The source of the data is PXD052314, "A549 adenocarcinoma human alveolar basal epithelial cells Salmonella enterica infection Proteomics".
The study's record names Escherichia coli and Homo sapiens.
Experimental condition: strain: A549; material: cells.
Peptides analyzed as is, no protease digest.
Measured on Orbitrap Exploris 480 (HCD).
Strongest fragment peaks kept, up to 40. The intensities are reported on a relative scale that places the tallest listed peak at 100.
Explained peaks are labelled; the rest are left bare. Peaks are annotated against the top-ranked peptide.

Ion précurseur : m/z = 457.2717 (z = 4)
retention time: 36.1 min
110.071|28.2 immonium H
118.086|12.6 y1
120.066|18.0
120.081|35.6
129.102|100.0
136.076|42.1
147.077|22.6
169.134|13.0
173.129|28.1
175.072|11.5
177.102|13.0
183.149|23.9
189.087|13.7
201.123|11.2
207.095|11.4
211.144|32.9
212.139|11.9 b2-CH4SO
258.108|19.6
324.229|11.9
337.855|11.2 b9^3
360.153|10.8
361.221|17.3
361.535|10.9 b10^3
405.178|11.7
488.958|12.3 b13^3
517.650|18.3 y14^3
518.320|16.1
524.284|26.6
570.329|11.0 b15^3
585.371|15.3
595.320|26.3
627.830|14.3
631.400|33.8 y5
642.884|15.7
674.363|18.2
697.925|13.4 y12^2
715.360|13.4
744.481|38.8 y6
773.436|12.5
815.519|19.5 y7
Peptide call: M[+15.9949]KGVGTRHKALIRIMV (prob. 0.99)
Modifications: oxidation on M1; Error: +1.9 ppm; Matched intensity: 27%; Bonds covered: 7 of 15; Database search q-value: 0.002; Source protein: Annexin A1 (ANXA1, P04083); Taxon: Homo sapiens; Order not fixed by the main ion series: M1-K2, G3-V4, G5-K9, I12-R13, I14-M15